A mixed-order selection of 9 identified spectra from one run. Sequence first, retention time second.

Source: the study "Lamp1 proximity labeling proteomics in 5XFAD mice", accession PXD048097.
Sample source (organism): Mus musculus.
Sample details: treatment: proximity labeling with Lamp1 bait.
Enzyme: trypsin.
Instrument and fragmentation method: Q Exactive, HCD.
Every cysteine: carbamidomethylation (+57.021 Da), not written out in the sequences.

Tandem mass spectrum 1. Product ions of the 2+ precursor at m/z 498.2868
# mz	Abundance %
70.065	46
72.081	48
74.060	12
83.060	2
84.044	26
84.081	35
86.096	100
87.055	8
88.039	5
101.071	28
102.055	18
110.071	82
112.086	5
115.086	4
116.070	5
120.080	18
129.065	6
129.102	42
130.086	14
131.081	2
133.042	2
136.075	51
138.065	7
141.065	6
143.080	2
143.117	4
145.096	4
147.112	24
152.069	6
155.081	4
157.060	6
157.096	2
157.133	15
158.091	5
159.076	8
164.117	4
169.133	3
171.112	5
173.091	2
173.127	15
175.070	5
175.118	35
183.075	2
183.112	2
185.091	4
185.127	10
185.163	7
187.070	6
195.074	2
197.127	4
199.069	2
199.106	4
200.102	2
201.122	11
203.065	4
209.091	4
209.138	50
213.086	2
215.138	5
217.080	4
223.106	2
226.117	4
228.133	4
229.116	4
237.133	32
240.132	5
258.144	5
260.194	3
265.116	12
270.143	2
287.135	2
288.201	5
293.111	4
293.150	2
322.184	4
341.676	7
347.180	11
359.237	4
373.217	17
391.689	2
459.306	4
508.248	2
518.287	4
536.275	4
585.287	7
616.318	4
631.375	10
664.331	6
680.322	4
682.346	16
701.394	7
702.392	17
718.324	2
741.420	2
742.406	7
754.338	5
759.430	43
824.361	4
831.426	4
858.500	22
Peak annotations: L/I immonium = 86.10, H immonium = 110.07, a(2) = 209.14, V immonium = 72.08, y(6) = 759.43, y(1) = 175.12, b(2) = 237.13, Q immonium = 101.07, E-18 immonium = 84.04, y(7) = 858.50, E immonium = 102.06, T immonium = 74.06, b(3)-18 = 347.18, y(5) = 631.38, y(6)-17 = 742.41, y(1)-17 = 158.09, R-17 immonium = 112.09, y(4) = 518.29, y(2)-17 = 287.14, y(6)-18 = 741.42
Proposed sequence: HVQITIER, very high
RT: 53.2 min

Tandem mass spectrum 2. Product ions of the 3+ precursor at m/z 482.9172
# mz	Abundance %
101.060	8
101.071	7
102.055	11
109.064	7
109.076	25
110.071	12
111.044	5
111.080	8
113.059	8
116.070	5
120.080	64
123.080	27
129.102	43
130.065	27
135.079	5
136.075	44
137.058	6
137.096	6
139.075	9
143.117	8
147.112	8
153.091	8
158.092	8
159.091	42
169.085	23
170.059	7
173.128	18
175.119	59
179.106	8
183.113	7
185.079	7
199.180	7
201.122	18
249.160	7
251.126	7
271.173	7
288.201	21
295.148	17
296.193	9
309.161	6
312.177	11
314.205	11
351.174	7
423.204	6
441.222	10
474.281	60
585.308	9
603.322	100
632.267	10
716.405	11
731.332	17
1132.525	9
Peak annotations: y(4) = 603.32, y(3) = 474.28, y(1) = 175.12, W immonium = 159.09, y(2) = 288.20, b(6) = 731.33, y(5) = 716.41, E immonium = 102.06, y(4)-18 = 585.31, y(8) = 1132.53, y(1)-17 = 158.09, y(2)-17 = 271.17
Proposed sequence: VSKDDWLEWLR, very high
RT: 143.5 min

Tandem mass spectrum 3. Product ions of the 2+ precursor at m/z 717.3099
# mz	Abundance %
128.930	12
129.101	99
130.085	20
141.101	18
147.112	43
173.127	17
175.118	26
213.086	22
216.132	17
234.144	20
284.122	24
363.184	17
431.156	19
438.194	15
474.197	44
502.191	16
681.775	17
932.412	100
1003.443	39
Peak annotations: y(8) = 932.41, y(1)-18 = 129.10, a(5) = 474.20, y(1) = 147.11, y(9) = 1003.44, b(3) = 284.12, int PD = 213.09, y(1)-17 = 130.09, y(2) = 234.14, b(4) = 431.16, a(2) = 141.10, y(3) = 363.18, y(2)-18 = 216.13, b(5) = 502.19, b(5)-64 = 438.19
Proposed sequence: APDM(+15.99)APEEVDESK, very high
RT: 40.2 min

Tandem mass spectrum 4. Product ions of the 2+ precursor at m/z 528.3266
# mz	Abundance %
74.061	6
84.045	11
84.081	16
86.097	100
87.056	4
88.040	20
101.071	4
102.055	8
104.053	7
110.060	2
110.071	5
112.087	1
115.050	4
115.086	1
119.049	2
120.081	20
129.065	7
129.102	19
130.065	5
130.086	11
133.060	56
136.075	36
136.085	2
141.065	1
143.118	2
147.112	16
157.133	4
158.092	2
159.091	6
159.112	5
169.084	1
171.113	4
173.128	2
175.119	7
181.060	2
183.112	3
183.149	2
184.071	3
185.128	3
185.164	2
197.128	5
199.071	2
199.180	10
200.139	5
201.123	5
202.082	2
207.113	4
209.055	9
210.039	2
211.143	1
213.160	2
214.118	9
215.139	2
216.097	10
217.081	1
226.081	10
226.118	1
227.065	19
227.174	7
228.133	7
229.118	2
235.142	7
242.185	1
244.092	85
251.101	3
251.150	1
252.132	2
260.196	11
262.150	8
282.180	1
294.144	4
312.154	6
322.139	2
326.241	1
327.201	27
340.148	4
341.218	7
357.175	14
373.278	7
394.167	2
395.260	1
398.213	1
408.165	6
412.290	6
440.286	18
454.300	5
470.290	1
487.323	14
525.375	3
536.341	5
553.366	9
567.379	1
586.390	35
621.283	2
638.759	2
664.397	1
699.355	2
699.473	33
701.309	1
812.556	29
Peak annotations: L/I immonium = 86.10, b(2) = 244.09, y(5) = 586.39, y(6) = 699.47, y(7) = 812.56, int IVN = 327.20, a(1) = 88.04, y(1)-18 = 129.10, b(2)-17 = 227.07, int LIVN = 440.29, y(1) = 147.11, K-17 immonium = 84.08, y(4) = 487.32, b(3) = 357.18, y(1)-17 = 130.09, y(2) = 260.20, Q-17 immonium = 84.05, b(2)-18 = 226.08, int LI-28 = 199.18, a(2) = 216.10, int VN = 214.12, int NLL = 341.22, int LI = 227.17, int NL = 228.13, y(3) = 373.28, int QLIV = 454.30, int NL-28 = 200.14, N immonium = 87.06, Q immonium = 101.07, b(3)-17 = 340.15, int IV-28 = 185.16, int IV = 213.16, y(2)-18 = 242.19, int LIV = 326.24
Proposed sequence: DQLIVNLLK, very high
RT: 130.4 min

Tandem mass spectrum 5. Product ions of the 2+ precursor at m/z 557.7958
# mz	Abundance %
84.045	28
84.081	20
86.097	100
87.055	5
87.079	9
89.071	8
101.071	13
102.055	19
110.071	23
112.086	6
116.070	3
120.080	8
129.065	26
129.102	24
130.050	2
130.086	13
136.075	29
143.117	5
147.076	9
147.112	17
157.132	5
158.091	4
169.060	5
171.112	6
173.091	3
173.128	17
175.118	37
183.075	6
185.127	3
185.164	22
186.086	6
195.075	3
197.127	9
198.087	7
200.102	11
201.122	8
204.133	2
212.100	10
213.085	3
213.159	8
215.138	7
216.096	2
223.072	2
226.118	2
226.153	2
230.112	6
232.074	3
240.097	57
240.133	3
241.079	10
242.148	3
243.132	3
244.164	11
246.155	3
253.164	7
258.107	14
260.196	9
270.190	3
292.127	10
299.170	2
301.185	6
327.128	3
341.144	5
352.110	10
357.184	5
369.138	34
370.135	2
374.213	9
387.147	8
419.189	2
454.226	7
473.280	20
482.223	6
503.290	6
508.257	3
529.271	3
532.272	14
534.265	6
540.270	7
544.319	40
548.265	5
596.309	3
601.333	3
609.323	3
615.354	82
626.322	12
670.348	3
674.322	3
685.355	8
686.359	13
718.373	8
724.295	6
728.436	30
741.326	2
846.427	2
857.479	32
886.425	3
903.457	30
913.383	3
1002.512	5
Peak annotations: L/I immonium = 86.10, y(6) = 615.35, b(2)-18 = 240.10, y(5) = 544.32, y(1) = 175.12, b(3)-18 = 369.14, y(8) = 857.48, y(7) = 728.44, E-18 immonium = 84.05, y(4) = 473.28, a(1) = 102.06, b(2) = 258.11, Q immonium = 101.07, int QA = 200.10, b(2)-17 = 241.08, y(3) = 374.21, b(3) = 387.15, int EI-28 = 215.14, a(2) = 230.11, int AV = 171.11, b(4)-18 = 482.22, R-17 immonium = 112.09, y(3)-17 = 357.18, int IA-28 = 157.13, int AV-28 = 143.12, y(1)-17 = 158.09, int AAV = 242.15, int IA = 185.13, y(2) = 246.16, int EI = 243.13, int AVQ = 299.17
Proposed sequence: EQEIAAVQAR, very high
RT: 47.8 min

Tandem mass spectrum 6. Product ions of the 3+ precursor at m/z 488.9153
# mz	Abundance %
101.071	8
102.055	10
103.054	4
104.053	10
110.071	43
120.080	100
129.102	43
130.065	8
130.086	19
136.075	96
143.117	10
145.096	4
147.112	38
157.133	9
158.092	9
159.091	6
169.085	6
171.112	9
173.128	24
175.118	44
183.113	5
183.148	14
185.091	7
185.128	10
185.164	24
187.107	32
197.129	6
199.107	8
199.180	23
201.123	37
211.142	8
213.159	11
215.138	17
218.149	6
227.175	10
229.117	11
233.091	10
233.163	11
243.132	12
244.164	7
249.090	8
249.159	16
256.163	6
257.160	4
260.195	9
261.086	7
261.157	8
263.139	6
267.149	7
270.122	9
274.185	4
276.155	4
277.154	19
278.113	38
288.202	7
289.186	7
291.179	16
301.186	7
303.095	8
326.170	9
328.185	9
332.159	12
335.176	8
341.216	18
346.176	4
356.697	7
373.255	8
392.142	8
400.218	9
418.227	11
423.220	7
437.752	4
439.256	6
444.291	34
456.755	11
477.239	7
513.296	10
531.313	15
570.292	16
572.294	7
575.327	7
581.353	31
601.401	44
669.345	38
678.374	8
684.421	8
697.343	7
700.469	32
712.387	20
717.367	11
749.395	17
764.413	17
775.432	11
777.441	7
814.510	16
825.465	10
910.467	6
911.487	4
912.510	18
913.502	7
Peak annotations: Y immonium = 136.08, y(1) = 175.12, H immonium = 110.07, y(4) = 444.29, y(5) = 581.35, y(6) = 712.39, y(8) = 912.51, y(5)(2+) = 291.18, y(8)(2+) = 456.76, M immonium = 104.05, y(7) = 825.47, y(9)(2+) = 513.30, E immonium = 102.06, y(1)-17 = 158.09, y(3) = 373.26, a(2) = 249.09, y(6)(2+) = 356.70, y(2) = 274.19, y(2)-17 = 257.16
Proposed sequence: M(+15.99)EYLSLMHAVVR, very high
RT: 111.9 min

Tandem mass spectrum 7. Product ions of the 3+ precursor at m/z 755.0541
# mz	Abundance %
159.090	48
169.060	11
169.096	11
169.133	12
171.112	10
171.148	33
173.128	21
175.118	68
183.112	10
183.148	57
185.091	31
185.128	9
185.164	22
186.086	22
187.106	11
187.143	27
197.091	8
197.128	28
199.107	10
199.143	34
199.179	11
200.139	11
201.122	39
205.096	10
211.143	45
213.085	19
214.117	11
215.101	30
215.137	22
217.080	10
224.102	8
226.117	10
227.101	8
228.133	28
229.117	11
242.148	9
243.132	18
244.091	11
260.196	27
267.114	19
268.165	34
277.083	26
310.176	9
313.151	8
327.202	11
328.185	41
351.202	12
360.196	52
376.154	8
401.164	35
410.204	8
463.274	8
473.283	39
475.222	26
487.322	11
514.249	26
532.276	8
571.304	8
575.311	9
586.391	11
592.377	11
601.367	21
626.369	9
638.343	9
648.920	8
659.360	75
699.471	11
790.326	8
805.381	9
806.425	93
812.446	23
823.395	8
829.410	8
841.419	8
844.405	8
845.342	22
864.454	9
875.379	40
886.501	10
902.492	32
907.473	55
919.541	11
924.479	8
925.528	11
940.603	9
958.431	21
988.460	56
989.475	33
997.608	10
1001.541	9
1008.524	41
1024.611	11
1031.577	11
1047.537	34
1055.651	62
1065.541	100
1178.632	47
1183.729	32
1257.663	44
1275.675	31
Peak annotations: y(9) = 1065.54, y(6) = 806.43, y(5) = 659.36, y(1) = 175.12, int LP-28 = 183.15, b(9) = 988.46, y(7) = 907.47, y(3) = 360.20, W immonium = 159.09, y(10) = 1178.63, int LP = 211.14, y(11)-18 = 1257.66, y(8) = 1008.52, b(3) = 328.19, b(8) = 875.38, int VE-28 = 201.12, y(4) = 473.28, int PSTD = 401.16, b(2) = 199.14, int PLG = 268.17, y(9)-18 = 1047.54, a(2) = 171.15, y(11) = 1275.68, int PS = 185.09, int EM(+15.99) = 277.08, b(4) = 475.22, int PSTDL = 514.25, int GQ = 186.09, int VE = 229.12, int LG = 171.11, int TD = 217.08, y(11)(2+) = 638.34, b(3)-18 = 310.18, int VEM(+15.99) = 376.15
Proposed sequence: VVEM(+15.99)PSTDLPLGTTFWLGQR, very high
RT: 155.7 min

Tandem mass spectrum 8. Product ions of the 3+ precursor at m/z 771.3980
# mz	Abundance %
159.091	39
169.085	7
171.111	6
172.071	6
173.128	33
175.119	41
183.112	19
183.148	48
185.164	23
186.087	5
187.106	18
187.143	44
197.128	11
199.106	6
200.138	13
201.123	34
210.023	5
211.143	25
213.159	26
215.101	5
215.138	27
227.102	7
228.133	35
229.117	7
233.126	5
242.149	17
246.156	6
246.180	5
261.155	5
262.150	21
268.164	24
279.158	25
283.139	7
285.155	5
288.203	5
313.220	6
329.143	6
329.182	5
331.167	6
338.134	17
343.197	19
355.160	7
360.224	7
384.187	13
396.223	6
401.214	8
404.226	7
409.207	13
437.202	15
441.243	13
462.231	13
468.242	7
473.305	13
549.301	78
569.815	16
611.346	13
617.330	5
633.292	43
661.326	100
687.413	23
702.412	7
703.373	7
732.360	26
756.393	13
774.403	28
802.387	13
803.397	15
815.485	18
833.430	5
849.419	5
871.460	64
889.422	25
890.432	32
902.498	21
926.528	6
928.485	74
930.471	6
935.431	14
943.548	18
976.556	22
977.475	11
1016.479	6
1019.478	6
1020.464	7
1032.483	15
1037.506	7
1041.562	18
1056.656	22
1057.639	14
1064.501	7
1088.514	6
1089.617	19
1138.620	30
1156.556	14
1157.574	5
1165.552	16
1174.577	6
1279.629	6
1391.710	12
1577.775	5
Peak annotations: y(5) = 661.33, y(8) = 928.49, y(7) = 871.46, y(1) = 175.12, y(10) = 1138.62, b(9) = 774.40, b(10) = 889.42, int PLG = 268.16, y(9) = 1041.56, b(3) = 242.15, y(10)(2+) = 569.82, b(13)-18 = 1156.56, b(9)-18 = 756.39, b(6) = 441.24, b(8) = 611.35, y(3)-17 = 384.19, y(3) = 401.21, y(13)-18(2+) = 703.37, y(5)(2+) = 331.17, b(13) = 1174.58, b(2) = 171.11, int GAG = 186.09
Proposed sequence: LGAGAAGLYDPSTPLGPLPYPER, high
RT: 140.2 min

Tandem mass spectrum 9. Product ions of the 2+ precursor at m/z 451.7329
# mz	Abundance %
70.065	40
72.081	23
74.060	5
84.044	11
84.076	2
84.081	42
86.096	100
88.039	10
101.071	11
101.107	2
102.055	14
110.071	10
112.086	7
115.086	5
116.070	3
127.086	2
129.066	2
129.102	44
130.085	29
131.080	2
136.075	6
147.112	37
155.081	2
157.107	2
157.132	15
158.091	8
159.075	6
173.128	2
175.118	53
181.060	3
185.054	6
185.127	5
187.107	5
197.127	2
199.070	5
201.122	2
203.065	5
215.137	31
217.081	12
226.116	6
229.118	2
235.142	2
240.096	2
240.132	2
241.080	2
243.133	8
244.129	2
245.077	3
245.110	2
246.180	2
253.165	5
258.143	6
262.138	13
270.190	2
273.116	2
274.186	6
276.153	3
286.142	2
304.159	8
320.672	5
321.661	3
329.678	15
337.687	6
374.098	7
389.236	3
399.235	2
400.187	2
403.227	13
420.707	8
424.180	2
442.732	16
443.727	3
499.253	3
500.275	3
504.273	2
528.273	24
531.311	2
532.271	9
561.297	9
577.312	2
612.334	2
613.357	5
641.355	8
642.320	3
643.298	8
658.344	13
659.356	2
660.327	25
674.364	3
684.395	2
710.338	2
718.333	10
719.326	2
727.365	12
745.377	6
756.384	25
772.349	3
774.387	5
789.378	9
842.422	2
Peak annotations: L/I immonium = 86.10, y(1) = 175.12, a(2) = 215.14, y(5) = 660.33, V immonium = 72.08, E immonium = 102.06, y(3) = 403.23, Q immonium = 101.07, E-18 immonium = 84.04, y(6) = 789.38, y(4) = 532.27, y(5)-17 = 643.30, y(2) = 304.16, b(2) = 243.13, y(1)-17 = 158.09, R-17 immonium = 112.09, y(5)-18(2+) = 321.66, y(5)-18 = 642.32, y(6)-17 = 772.35, y(1)-18 = 157.11, b(6)-18 = 710.34
Proposed sequence: LEQEVER, very high
RT: 29.7 min